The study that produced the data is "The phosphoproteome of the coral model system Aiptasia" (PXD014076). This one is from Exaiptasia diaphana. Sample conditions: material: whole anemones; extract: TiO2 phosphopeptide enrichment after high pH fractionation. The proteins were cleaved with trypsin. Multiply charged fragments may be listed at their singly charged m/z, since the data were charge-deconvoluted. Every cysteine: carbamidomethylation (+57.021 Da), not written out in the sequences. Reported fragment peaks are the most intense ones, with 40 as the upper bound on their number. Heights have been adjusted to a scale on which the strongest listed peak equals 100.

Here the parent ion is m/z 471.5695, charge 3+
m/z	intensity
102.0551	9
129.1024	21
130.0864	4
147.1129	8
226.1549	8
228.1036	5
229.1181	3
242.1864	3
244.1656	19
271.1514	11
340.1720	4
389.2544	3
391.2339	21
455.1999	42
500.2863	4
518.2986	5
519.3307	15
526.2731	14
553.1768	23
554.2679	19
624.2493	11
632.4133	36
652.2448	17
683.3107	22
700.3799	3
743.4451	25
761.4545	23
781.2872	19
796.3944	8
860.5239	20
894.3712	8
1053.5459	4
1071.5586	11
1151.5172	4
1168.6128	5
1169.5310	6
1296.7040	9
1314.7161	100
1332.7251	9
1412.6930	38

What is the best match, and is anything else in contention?
RNS[Phospho]DVEIKFPK
Confidence: 0.99

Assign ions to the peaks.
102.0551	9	Imm-E
129.1024	21	y1-H2O
130.0864	4	y1-NH3
147.1129	8	y1
226.1549	8	y2-H2O
228.1036	5	b4-H3PO4^2
229.1181	3	int VE
242.1864	3	int IK
244.1656	19	y2
271.1514	11	b2
340.1720	4	b3-H3PO4
389.2544	3	int IKF
391.2339	21	y3
455.1999	42	b4-H3PO4
500.2863	4	?
518.2986	5	int EIKF
519.3307	15	y4
526.2731	14	?
553.1768	23	b4
554.2679	19	b5-H3PO4
624.2493	11	a5
632.4133	36	y5
652.2448	17	b5
683.3107	22	b6-H3PO4
700.3799	3	?
743.4451	25	y6-H2O
761.4545	23	y6
781.2872	19	b6
796.3944	8	b7-H3PO4
860.5239	20	y7
894.3712	8	b7
1053.5459	4	?
1071.5586	11	b9-H3PO4
1151.5172	4	b9-H2O
1168.6128	5	b10-H3PO4
1169.5310	6	b9
1296.7040	9	?
1314.7161	100	?
1332.7251	9	?
1412.6930	38	prec

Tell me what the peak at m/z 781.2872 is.
m/z: 781.2872 | Ion: b6 | Description: the first 6 residues (RNSDVE), charge 1+

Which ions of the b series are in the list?
b2, b4, b5, b6, b7 and b9.

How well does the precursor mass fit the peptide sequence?
By calculation the m/z is 471.5693, which means an error of +0.4 ppm.